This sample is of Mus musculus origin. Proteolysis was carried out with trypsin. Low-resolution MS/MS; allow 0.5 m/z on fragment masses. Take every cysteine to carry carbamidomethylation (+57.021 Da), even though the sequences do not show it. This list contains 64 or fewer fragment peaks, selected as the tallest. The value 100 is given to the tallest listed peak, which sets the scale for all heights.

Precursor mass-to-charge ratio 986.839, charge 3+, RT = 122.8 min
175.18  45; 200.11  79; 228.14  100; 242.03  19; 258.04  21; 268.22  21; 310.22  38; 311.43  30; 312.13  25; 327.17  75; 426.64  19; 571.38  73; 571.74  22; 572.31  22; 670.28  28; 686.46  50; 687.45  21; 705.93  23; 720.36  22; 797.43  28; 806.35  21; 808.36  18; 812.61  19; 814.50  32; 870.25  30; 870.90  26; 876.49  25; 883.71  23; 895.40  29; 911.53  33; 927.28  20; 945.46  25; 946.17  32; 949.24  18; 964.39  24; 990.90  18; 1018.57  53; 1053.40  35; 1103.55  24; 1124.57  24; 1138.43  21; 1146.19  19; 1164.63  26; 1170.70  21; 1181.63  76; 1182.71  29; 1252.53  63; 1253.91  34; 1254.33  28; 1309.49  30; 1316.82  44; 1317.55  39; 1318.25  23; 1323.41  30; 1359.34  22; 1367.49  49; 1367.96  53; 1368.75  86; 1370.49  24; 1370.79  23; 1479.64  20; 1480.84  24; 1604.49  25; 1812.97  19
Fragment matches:
  175.18 y1 +R
  571.38 y5
  686.46 y6 +N(deam)
  814.50 y7 +Q
  1018.57 y9 +GF
  1181.63 y10 +Y
  1480.84 y13 +LGE
  1252.53 y21²⁺
  1316.82 y22²⁺ +K
  911.53 y23³⁺ +V
  228.14 b2 +NL
  327.17 b3 +V
  670.28 b6 +KTN
  945.46 b8 +CD
  797.43 y7-NH3
  1164.63 y10-NH3
  310.22 b3-NH3
  200.11 a2
  687.45 y6 iso1
  1182.71 y10 iso1
Match: NLVKTNCDLYEKLGEYGFQN(deam)AILVR
Reliability: 95%
PTMs: deamidation on N20
Elemental formula: C132H208N34O41S
Monoisotopic mass: 2957.4957 Da
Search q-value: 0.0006
Order not fixed by the main ion series: N1-L2, T5-N6, C7-D8, L9-K12, L13-E15, G17-F18, A21-V24